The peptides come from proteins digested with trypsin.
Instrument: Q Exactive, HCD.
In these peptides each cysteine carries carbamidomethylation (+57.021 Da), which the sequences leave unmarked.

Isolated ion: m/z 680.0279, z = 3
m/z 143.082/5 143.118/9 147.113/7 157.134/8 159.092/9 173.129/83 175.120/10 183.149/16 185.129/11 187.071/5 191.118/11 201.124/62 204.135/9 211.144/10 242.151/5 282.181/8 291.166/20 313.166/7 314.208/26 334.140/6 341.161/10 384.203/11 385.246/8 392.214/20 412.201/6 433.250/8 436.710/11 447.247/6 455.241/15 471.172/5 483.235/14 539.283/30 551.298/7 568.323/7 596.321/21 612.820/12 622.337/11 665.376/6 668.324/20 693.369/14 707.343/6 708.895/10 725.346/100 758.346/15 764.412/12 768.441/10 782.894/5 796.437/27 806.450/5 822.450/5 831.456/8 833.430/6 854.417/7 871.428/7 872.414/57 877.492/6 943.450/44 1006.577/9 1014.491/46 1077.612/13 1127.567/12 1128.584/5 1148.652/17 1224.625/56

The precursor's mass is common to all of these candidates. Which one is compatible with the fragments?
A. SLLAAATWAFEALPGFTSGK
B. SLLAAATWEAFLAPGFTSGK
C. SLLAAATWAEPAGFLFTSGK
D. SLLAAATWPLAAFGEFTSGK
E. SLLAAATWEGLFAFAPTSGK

Option D. Matched fragment ions of the b and y series: 13 for A, 12 for B, 10 for C, 17 for D and 9 for E.

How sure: 99%
What each peak is: y1 (147.113) | y2 (204.135) | y3 (291.166) | y4 (392.214) | y5 (539.283) | y6 (668.324) | y7 (725.346) | y8 (872.414) | y8^2 (436.710) | y9 (943.450) | y10 (1014.491) | y11 (1127.567) | y12 (1224.625) | y12^2 (612.820) | b2 (201.124) | b3 (314.208) | b4 (385.246) | y7-18 (707.343) | y15-18^2 (782.894) | b8-18 (796.437) | b10-18 (1006.577) | b11-18 (1077.612) | b12-18 (1148.652) | a2 (173.129) | int AA (143.082) | int LA-28 (157.134) | int PL-28 (183.149) | int LA (185.129) | int GE (187.071) | int PL (211.144) | int PLA (282.181) | int FGE (334.140) | imm(W) (159.092)